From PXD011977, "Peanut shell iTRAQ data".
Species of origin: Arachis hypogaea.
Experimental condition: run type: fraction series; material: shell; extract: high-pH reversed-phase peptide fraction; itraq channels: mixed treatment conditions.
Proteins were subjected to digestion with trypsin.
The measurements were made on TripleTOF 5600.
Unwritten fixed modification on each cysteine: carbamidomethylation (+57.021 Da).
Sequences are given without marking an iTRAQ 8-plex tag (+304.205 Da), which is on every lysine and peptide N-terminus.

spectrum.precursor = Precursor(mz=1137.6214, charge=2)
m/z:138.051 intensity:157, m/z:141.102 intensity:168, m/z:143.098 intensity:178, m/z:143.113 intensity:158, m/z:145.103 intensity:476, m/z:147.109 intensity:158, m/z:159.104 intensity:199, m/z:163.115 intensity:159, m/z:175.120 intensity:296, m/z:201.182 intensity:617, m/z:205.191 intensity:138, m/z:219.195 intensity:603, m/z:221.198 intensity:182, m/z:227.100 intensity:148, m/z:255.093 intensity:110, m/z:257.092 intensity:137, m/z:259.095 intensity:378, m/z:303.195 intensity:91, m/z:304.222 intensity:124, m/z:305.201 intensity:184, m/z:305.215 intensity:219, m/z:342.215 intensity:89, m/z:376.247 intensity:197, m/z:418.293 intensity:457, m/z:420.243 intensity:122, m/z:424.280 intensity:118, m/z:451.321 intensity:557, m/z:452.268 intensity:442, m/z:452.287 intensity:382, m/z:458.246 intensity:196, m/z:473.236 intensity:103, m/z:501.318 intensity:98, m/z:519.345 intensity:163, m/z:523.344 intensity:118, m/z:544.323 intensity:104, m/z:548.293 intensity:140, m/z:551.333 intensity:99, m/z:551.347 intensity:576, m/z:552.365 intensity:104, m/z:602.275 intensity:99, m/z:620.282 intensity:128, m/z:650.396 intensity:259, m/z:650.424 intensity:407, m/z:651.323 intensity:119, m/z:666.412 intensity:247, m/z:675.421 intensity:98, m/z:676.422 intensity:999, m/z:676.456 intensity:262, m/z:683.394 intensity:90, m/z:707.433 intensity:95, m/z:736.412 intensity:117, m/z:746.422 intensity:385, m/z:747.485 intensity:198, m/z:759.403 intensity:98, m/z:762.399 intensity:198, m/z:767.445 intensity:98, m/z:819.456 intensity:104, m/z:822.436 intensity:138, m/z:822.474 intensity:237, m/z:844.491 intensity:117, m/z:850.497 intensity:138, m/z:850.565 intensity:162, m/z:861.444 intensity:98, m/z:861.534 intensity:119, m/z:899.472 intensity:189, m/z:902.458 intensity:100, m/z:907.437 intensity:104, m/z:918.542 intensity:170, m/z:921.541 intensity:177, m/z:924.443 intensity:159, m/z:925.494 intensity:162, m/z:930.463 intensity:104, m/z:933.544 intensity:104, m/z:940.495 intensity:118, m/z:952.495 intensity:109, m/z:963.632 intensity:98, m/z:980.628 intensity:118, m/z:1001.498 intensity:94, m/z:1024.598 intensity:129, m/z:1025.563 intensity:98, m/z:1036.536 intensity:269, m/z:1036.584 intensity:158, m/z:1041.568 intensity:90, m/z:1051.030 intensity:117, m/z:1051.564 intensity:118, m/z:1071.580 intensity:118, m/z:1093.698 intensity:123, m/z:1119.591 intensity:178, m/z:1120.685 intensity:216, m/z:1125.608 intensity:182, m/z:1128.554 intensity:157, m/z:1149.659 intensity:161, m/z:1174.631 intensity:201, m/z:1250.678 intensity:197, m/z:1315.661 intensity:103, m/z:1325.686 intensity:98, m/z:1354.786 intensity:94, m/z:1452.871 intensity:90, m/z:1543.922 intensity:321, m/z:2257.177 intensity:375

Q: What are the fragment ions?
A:
451.321,y1 +K
676.422,y4 +PGA
747.485,y5 +A
1024.598,y7 +YN
1125.608,y8 +T
452.287,b1 +F
551.347,b2 +V
650.424,b3 +V
707.433,b4 +G
822.474,b5 +D
921.541,b6 +V
1036.584,b7 +D
1149.659,b8 +L
1250.678,b9 +T
844.491,y6-NH3
424.280,a1
523.344,a2
305.215,cleaved tag

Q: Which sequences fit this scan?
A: FVVGDVDLTYNAPGAK [99%]

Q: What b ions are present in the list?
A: b1, b2, b3, b4, b5, b6, b7, b8 and b9.

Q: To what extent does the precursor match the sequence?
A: By calculation the m/z is 1137.6331, which means an error of -10.3 ppm.